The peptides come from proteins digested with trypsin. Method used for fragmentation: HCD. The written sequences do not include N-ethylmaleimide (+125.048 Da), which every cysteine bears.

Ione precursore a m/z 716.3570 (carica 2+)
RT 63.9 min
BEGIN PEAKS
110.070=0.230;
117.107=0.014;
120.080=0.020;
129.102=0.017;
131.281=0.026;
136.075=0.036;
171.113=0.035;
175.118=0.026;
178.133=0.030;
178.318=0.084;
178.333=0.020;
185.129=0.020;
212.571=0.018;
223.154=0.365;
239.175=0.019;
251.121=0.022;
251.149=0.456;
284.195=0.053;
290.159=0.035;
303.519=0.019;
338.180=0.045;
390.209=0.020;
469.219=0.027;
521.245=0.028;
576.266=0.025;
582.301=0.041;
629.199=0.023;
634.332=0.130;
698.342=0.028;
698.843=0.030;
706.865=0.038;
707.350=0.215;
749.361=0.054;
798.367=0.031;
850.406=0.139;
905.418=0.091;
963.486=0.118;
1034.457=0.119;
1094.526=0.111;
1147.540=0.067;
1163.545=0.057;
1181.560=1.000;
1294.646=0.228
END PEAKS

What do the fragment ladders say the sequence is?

The neutral mass calculated from the precursor m/z 716.3570 and charge 2+ is 1430.699 Da.

Starting from water plus a proton (19.018), the y series reads from the C-terminus:
y1 175.118: +156.100 = R
y3 390.209: +215.091 = a gap consistent with N + T, or Q + S
y4 521.245: +131.036 = M
y5 634.332: +113.087 = L/I
y6 749.361: +115.029 = D
y7 850.406: +101.045 = T
y8 963.486: +113.080 = L/I
y9 1094.526: +131.040 = M
y10 1181.560: +87.034 = S
y11 1294.646: +113.086 = L/I
Whole peptide (MH+) minus the last y ion: 137.06 = H

b series read N-terminus first; origin at a proton (1.007):
b2 251.149: +250.142 = a gap consistent with H + L/I
b3 338.180: +87.031 = S
b4 469.219: +131.039 = M
b5 582.301: +113.082 = L/I
b7 798.367: +216.066 = a gap consistent with D + T, or E + S

From these steps alone: HLSMLTDLM<gap 215.091>R. Each L may be isoleucine.

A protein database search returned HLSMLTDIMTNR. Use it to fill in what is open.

215.091 Da is TN, whose residues add up to 215.091.
Calculated mass 1430.701 Da; observed 1430.699 Da.

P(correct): 99%
Peak annotations:
m/z 110.070: immonium H
m/z 175.118: y1
m/z 223.154: a2
m/z 251.149: b2
m/z 338.180: b3
m/z 390.209: y3
m/z 469.219: b4
m/z 521.245: y4
m/z 582.301: b5
m/z 634.332: y5
m/z 707.350: prec-H2O^2
m/z 749.361: y6
m/z 798.367: b7
m/z 850.406: y7
m/z 963.486: y8
m/z 1094.526: y9
m/z 1163.545: y10-H2O
m/z 1181.560: y10
m/z 1294.646: y11